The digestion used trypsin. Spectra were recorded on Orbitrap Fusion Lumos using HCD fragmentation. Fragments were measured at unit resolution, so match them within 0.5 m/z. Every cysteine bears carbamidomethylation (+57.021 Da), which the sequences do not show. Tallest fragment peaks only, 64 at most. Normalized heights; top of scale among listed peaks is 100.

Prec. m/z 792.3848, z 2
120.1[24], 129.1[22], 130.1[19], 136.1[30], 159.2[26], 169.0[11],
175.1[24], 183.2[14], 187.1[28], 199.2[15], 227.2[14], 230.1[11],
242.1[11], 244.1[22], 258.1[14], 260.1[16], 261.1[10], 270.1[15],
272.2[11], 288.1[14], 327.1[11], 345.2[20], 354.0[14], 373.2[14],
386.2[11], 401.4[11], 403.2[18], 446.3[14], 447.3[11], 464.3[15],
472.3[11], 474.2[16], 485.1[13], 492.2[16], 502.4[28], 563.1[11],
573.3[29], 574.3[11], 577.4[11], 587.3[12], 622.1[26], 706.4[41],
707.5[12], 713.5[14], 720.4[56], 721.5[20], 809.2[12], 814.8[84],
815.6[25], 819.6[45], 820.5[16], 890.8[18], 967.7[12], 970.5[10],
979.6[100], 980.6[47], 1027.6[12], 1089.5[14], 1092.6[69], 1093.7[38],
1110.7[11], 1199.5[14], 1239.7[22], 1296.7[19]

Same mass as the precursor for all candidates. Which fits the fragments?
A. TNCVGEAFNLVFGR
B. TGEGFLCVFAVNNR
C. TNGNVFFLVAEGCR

It is B, TGEGFLCVFAVNNR. Matching b and y ions: 1 for A, 15 for B and 1 for C.

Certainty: 0.99
Peak identities: 120.1 is Imm-F; 159.2 is b2; 175.1 is y1; 270.1 is b3-H2O; 272.2 is y2-NH3; 288.1 is b3; 327.1 is b4-H2O; 345.2 is b4; 386.2 is y3-NH3; 403.2 is y3; 464.3 is a5; 474.2 is b5-H2O; 492.2 is b5; 502.4 is y4; 573.3 is y5; 574.3 is y5 iso1; 577.4 is a6; 587.3 is b6-H2O; 713.5 is y12 2+; 720.4 is y6; 721.5 is y6 iso1; 819.6 is y7; 820.5 is y7 iso1; 979.6 is y8; 980.6 is y8 iso1; 1092.6 is y9; 1093.7 is y9 iso1; 1239.7 is y10; 1296.7 is y11